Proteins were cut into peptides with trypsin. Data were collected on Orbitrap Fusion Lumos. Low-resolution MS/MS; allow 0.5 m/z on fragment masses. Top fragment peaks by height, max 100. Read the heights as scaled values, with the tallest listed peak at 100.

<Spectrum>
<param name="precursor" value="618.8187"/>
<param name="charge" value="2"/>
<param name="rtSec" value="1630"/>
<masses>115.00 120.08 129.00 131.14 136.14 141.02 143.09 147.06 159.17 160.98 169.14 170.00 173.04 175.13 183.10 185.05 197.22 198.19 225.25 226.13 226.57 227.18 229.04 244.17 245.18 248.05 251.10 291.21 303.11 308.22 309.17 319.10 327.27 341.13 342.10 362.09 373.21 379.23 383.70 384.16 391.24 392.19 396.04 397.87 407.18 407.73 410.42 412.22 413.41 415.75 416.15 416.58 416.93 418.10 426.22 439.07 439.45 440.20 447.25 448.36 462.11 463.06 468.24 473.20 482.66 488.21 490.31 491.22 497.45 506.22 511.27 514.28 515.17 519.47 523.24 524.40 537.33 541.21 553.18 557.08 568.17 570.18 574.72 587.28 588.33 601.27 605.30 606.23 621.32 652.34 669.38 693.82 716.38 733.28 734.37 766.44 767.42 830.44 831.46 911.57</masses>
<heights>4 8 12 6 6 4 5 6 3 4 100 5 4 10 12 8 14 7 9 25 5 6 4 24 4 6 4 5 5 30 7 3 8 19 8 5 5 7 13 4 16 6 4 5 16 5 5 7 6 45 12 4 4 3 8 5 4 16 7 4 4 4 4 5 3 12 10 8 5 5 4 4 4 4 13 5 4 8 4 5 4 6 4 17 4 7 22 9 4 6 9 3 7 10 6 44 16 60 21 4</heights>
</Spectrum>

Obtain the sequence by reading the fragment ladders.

For the precursor at m/z 618.8187 in charge state 2+, the neutral mass is 1235.623 Da.

Reading from the C-terminal end, the y series starts at water plus a proton (19.018):
y1 147.06: +128.04 = K/Q
y2 244.17: +97.11 = P
y3 391.24: +147.07 = tentatively F, or M(+15.99)
y4 490.31: +99.07 = V
y5 605.30: +114.99 = D
y6 733.28: +127.98 = K/Q
y7 830.44: +97.16 = P
From the final y ion to the full peptide (MH+): 406.19 = a gap that this step does not resolve

b ions read from the N-terminal end; the starting point is a proton (1.007):
b(n) 308.22: +307.21 = a gap that this step does not resolve
b(n) 407.18: +98.96 = V

The steps fix {307.21}VP(K/Q)DV{147.07}P(K/Q), where a mass stands for residues that they leave open.

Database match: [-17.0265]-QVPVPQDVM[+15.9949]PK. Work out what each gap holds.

[-17.0265]-QVP accounts for the 307.21 gap (calc. 307.153).
M[+15.9949] accounts for the 147.07 gap (calc. 147.035).
Its calculated mass is 1235.622 Da, and the precursor gives 1235.623.

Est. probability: 0.99
Matched peaks:
m/z 830.44: y7
m/z 415.75: y7^2
m/z 308.22: b3
m/z 226.13: y2-H2O
m/z 244.17: y2
m/z 605.30: y5
m/z 831.46: y7 M+1
m/z 587.28: y5-H2O
m/z 391.24: y3
m/z 407.18: b4
m/z 183.10: a2
m/z 733.28: y6
m/z 490.31: y4
m/z 606.23: y5 M+1
m/z 379.23: a4
m/z 716.38: y6-NH3
m/z 147.06: y1
m/z 734.37: y6 M+1
m/z 392.19: y3 M+1
m/z 373.21: y3-H2O
m/z 291.21: b3-NH3
m/z 911.57: y8-H2O